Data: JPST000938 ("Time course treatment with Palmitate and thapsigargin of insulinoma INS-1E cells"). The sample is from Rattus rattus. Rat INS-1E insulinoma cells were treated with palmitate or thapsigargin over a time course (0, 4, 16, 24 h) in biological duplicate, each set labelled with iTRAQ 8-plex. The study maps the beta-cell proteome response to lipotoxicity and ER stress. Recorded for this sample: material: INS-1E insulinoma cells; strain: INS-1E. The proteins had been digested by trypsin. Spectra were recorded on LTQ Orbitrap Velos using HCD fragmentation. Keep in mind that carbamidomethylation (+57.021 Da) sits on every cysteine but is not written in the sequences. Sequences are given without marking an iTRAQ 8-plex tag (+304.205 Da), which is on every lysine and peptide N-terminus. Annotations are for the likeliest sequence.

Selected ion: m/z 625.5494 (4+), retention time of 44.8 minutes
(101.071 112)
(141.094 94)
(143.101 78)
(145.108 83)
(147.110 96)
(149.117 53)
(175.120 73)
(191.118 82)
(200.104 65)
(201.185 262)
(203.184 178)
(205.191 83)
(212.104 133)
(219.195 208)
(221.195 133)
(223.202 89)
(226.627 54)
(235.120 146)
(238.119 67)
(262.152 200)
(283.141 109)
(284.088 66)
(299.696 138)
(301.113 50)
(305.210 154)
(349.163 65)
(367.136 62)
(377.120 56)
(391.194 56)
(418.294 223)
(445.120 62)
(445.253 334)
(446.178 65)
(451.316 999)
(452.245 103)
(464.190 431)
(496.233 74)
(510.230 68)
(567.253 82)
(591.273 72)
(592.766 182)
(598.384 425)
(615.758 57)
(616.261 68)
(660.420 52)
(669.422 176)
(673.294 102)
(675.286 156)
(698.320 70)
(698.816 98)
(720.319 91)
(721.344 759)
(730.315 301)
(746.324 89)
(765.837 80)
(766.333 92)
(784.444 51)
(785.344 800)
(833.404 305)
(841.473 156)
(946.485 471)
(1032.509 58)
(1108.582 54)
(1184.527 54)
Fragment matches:
451.316	y1
598.384	y2
299.696	y2^2+
669.422	y3
784.444	y4
841.473	y5
452.245	b1
785.344	b3
510.230	b5^2+
567.253	b6^2+
673.294	b8^2+
730.315	b9^2+
765.837	b10^2+
721.344	b3-CH4SO
1184.527	b7-CH4SO
615.758	b7-H2O^2+
616.261	b7-NH3^2+
283.141	int(PNA)
301.113	int(QGD)
349.163	int(PHN)
367.136	int(HND)
464.190	int(DPHN)
675.286	int(PHNDPN)
101.071	immonium Q
305.210	cleaved tag
766.333	b10^2+ iso1
Sequences that fit:
1. M(ox)W(diox)DPHNDPNAQGDAFK - 90%
Modifications: oxidation on M1 and dioxidation on W2 | Theoretical neutral mass: 2498.1746 Da | Intensity explained: 55% | Backbone bonds with an ion: 12 of 15 | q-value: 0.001